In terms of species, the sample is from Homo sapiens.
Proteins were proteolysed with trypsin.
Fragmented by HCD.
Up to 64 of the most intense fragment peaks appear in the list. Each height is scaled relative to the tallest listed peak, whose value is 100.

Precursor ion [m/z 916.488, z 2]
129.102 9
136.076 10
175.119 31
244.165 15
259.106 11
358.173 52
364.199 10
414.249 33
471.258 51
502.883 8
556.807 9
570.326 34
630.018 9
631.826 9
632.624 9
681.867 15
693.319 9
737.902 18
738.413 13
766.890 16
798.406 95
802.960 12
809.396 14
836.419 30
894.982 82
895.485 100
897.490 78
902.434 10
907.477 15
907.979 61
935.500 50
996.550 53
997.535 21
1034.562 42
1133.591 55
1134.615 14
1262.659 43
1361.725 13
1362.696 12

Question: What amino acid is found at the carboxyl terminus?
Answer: Arginine (R).

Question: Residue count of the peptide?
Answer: It has 17 residues.

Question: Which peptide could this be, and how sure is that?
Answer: (carb)-SQVLVEHVVPASEPAAR, probability 0.99

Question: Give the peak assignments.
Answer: {"175.119": "y1", "259.106": "b2", "358.173": "b3", "414.249": "y4", "471.258": "b4", "570.326": "b5", "631.826": "y12(2+)", "737.902": "y14(2+)", "798.406": "y8", "836.419": "b7", "897.490": "y9", "907.477": "precursor-18(2+)", "907.979": "precursor-17(2+)", "935.500": "b8", "996.550": "y10", "1034.562": "b9", "1133.591": "y11", "1262.659": "y12", "1361.725": "y13"}